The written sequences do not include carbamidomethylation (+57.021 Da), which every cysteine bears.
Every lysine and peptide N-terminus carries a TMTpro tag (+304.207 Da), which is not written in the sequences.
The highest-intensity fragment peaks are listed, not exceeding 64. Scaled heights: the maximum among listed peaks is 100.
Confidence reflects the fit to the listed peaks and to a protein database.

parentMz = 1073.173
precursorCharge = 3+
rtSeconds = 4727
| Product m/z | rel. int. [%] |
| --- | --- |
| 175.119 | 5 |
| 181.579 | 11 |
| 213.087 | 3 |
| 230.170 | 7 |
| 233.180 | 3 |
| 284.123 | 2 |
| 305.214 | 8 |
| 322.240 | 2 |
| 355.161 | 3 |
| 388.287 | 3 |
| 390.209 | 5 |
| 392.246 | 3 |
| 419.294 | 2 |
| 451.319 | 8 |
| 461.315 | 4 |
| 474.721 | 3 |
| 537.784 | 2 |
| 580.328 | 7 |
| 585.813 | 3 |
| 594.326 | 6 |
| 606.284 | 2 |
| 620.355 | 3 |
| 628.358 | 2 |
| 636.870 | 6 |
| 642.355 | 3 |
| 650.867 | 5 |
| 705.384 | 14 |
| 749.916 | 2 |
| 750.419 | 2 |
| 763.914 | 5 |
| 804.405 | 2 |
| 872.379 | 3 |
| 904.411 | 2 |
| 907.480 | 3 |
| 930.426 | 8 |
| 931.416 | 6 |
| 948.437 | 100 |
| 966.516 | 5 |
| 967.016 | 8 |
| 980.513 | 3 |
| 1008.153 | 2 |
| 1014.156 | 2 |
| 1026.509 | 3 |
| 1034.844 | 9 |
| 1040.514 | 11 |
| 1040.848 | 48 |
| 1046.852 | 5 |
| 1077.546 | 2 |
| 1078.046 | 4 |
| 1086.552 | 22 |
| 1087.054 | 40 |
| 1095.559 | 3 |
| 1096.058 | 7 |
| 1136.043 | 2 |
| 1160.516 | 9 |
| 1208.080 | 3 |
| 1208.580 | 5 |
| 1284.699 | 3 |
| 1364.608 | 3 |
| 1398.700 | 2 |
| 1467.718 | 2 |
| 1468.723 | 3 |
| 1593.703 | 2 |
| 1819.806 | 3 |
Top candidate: REDS[+79.9663]RGSLIPEGATGFPDPGSTSENTR (prob. 0.65); else REDSRGS[+79.9663]LIPEGATGFPDPGSTSENTR (prob. 0.30)
The site of the modification is ambiguous.
Source protein: Dedicator of cytokinesis protein 11 (Dock11, A2AF47)
Protein positions: 1234-1260
Taxon: Mus musculus
Measured neutral mass: 3216.497 Da
Fragment annotation, taking the likeliest candidate: 175.119 -> y1, 213.087 -> internal PD, 284.123 -> internal PEG, 305.214 -> whole tag, 355.161 -> internal PEGA, 390.209 -> y3, 461.315 -> b1, 474.721 -> y9++, 537.784 -> b7-H3PO4++, 594.326 -> b8-H3PO4++, 606.284 -> y5, 650.867 -> b9-H3PO4++, 705.384 -> b3, 763.914 -> b11-H3PO4++, 872.379 -> b4, 930.426 -> y9-H2O, 931.416 -> y9-NH3, 948.437 -> y9, 980.513 -> b16-H3PO4++, 1040.514 -> precursor-H3PO4+++, 1086.552 -> b18-H3PO4++, 1087.054 -> b18-H3PO4++ isotope, 1160.516 -> y11, 1208.080 -> y24-H3PO4++, 1208.580 -> y24-H3PO4++ isotope, 1364.608 -> y13, 1398.700 -> b9, 1593.703 -> y16, 1819.806 -> y18

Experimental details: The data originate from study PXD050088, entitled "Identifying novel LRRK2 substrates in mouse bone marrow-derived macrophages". Biological source: Mus musculus. Sample details: material: bone marrow-derived macrophages. Protein digestion was performed with trypsin. MS/MS on Orbitrap Eclipse, fragmentation by HCD.